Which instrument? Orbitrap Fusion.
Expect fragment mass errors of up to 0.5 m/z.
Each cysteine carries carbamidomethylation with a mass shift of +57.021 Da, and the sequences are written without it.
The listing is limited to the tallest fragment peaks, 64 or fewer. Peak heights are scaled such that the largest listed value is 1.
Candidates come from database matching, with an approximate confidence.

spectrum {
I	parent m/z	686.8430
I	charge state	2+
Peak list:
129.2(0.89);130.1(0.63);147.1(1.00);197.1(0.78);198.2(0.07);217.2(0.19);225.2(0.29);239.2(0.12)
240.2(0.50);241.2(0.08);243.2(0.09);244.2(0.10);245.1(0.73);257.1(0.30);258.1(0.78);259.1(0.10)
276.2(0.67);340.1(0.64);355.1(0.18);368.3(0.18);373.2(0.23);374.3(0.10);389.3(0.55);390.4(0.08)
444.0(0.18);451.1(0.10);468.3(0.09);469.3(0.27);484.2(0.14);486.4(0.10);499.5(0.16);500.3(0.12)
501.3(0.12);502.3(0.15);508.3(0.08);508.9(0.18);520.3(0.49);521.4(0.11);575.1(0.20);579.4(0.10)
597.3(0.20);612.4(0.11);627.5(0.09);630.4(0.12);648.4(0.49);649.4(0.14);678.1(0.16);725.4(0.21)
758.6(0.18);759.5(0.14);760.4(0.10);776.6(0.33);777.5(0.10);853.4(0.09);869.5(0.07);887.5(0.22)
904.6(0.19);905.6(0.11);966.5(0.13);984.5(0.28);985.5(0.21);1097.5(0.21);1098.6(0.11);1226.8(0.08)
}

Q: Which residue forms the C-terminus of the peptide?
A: That is lysine (K).

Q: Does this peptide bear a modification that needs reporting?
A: Nope.

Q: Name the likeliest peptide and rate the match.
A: CPDKPKEELEK (90%)

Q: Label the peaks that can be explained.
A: {"147.1": "y1", "276.2": "y2", "389.3": "y3", "258.1": "b2", "373.2": "b3", "984.5": "b8", "1097.5": "b9", "1226.8": "b10", "129.2": "y1-H2O", "240.2": "b2-H2O", "355.1": "b3-H2O", "484.2": "b4-NH3", "966.5": "b8-H2O", "678.1": "prec-H2O++", "390.4": "y3 13C", "985.5": "b8 13C"}